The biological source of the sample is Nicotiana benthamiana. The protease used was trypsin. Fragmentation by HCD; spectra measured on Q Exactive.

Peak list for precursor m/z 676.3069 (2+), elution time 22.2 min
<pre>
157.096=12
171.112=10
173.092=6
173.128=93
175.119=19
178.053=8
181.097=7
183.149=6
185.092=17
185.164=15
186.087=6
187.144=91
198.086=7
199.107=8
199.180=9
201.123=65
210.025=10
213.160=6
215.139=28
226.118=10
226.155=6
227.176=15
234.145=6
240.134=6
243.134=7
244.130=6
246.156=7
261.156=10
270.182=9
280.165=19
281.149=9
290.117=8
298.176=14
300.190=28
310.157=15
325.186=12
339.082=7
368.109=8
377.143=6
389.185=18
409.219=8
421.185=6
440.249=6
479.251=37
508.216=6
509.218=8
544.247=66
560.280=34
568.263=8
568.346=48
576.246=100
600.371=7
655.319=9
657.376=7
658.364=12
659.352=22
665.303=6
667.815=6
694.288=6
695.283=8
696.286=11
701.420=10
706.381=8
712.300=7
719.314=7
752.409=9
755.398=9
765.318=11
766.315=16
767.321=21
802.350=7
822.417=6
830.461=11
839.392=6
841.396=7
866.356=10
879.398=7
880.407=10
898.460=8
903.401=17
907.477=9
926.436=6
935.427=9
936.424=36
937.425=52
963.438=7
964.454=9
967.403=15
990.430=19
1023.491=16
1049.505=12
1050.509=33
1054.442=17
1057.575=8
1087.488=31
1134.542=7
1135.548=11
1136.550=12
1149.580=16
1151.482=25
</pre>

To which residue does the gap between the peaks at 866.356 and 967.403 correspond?
For a gap of 101.047, the match is threonine (T), with residue mass 101.048.

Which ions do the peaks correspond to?
175.119 y1, 409.219 y3, 719.314 y5, 866.356 y6, 967.403 y7, 1054.442 y8, 1151.482 y9, 576.246 y9++, 201.123 b2, 298.176 b3, 655.319 y5-CH4SO, 802.350 y6-CH4SO, 903.401 y7-CH4SO, 990.430 y8-CH4SO, 1087.488 y9-CH4SO, 544.247 y9-CH4SO++, 280.165 b3-H2O, 173.128 a2, 270.182 a3

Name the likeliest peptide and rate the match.
SIPSTM(ox)M(ox)YSFR [almost certain, 99%]

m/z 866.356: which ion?
The peak at m/z 866.356 is y6: the last 6 residues (MMYSFR), charge 1+.

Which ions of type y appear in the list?
y1, y3, y5, y6, y7, y8 and y9.

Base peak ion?
The ion y9++ accounts for m/z 576.246: the last 9 residues (PSTMMYSFR), charge 2+.